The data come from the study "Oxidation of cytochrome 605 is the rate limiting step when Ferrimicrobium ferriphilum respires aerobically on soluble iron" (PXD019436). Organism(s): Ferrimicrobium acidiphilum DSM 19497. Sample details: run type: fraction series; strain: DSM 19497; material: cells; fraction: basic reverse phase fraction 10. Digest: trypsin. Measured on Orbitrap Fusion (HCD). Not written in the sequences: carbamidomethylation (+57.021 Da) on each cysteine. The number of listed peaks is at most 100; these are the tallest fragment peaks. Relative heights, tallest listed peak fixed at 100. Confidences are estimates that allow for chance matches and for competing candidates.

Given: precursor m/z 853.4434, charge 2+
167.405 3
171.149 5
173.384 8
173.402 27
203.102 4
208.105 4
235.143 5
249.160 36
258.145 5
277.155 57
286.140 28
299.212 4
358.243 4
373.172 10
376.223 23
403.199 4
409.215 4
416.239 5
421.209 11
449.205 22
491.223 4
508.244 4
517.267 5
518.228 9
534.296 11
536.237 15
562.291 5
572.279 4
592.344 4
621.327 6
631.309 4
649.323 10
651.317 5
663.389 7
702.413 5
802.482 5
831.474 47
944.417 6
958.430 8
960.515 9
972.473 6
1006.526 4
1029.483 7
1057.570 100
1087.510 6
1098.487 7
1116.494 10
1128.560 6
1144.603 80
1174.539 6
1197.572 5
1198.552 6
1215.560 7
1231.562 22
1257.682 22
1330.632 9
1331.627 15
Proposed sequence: GDIYLSPEPAANAFLK
Reliability: 0.99
Modifications: none; Formula: C79H120N18O24; Precursor error: -0.0 ppm; Share of listed intensity explained: 62%; Cleavages seen: 9 of 15; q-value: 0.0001; Source protein: HhH-GPD superfamily base excision DNA repair protein (FEAC_01130, A0A0D8FY85); Taxon: Ferrimicrobium acidiphilum
Fragment ions: internal IY-CO = 249.160; a3 = 258.145; internal IY = 277.155; b3 = 286.140; y8(2+) = 416.239; a4 = 421.209; b4 = 449.205; a5 = 534.296; b5 = 562.291; y5 = 592.344; a6 = 621.327; b6-H2O = 631.309; b6 = 649.323; y6 = 663.389; y8 = 831.474; y9 = 960.515; b9 = 972.473; y10 = 1057.570; y11 = 1144.603; y12 = 1257.682